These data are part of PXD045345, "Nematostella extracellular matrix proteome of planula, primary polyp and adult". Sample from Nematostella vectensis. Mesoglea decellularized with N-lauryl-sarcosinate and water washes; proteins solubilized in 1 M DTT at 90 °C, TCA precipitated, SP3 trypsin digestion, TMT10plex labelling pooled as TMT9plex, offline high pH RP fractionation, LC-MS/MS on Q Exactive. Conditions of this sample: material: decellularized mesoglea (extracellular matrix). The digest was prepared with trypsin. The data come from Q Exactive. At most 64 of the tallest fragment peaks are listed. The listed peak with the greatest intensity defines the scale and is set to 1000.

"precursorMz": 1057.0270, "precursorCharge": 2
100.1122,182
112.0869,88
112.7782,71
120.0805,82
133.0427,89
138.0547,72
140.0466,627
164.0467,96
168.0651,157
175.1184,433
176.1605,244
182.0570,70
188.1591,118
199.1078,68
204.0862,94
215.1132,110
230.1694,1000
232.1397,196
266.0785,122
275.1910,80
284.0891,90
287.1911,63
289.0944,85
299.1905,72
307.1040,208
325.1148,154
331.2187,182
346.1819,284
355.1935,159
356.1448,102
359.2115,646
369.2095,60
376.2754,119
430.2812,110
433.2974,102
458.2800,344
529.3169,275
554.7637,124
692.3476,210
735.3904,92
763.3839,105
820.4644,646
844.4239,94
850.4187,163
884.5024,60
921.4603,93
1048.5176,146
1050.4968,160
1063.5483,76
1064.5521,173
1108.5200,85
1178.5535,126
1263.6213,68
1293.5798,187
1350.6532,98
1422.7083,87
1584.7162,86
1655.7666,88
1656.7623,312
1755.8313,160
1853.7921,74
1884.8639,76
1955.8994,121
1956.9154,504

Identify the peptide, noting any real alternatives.
[TMT6plex]-EVAM[Dioxidation]ASAEGADGSVFVVGR, 90%

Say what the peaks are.
112.0869 -> imm. R-NH3; 120.0805 -> imm. F; 175.1184 -> y_1; 215.1132 -> y_2-NH3; 230.1694 -> whole tag; 232.1397 -> y_2; 331.2187 -> a_1; 359.2115 -> b_1; 458.2800 -> b_2; 529.3169 -> b_3; 692.3476 -> b_4; 735.3904 -> a_5; 763.3839 -> b_5; 820.4644 -> y_8; 850.4187 -> b_6; 921.4603 -> b_7; 1048.5176 -> p-NH3 2+; 1050.4968 -> b_8; 1063.5483 -> y_11; 1178.5535 -> b_10; 1263.6213 -> y_13; 1293.5798 -> b_11; 1350.6532 -> y_14; 1584.7162 -> y_16; 1655.7666 -> y_17

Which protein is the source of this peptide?
SCP domain-containing protein (NEMVEDRAFT_v1g196778, A7RGC8), residues 110 to 128.

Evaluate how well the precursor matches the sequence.
Calculation gives m/z 1057.0253, hence an error of +1.6 ppm.

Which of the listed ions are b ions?
b1, b2, b3, b4, b5, b6, b7, b8, b10 and b11.

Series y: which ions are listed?
y1, y2, y8, y11, y13, y14, y16 and y17.